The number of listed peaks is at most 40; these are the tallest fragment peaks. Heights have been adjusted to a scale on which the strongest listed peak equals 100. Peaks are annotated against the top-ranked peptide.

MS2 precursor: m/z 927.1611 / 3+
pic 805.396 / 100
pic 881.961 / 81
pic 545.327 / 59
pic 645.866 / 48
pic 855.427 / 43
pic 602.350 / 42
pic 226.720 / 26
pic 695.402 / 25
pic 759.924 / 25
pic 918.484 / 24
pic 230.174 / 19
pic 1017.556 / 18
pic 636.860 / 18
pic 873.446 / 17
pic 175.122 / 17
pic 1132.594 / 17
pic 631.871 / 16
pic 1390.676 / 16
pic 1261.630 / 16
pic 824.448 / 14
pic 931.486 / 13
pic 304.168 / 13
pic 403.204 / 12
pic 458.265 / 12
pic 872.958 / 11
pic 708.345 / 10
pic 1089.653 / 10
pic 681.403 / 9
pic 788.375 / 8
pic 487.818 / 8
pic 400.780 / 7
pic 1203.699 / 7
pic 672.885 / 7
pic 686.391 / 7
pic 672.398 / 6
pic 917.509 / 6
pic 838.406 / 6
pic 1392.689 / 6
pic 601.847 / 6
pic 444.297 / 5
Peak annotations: 175.12 -> y1; 304.17 -> y2; 708.35 -> y6; 805.40 -> y7; 403.20 -> y7++; 918.48 -> y8; 1017.56 -> y9; 1132.59 -> y10; 1261.63 -> y11; 1390.68 -> y12; 400.78 -> b3++; 444.30 -> b4++; 487.82 -> b5++; 1089.65 -> b6; 545.33 -> b6++; 1203.70 -> b7; 602.35 -> b7++; 645.87 -> b8++; 695.40 -> b9++; 759.92 -> b10++; 824.45 -> b11++; 881.96 -> b12++; 931.49 -> b13++; 788.38 -> y7-NH3; 636.86 -> b8-H2O++; 686.39 -> b9-H2O++; 872.96 -> b12-H2O++; 873.45 -> b12-NH3++; 230.17 -> tag ion
Proposed sequence: [TMT6plex]-K[TMT6plex]VNSSDNSVEEDVIPAGFEER, probability 99%
Calculated monoisotopic mass: 2778.4078 Da | Mass error: +19.3 ppm | Intensity explained: 82% | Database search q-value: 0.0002

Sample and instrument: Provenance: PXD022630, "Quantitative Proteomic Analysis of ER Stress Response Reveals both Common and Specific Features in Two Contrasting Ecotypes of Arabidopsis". The sample comes from Arabidopsis thaliana. Experimental condition: material: whole seedlings. The digesting enzyme was trypsin. Instrument = Q Exactive; fragmentation = HCD.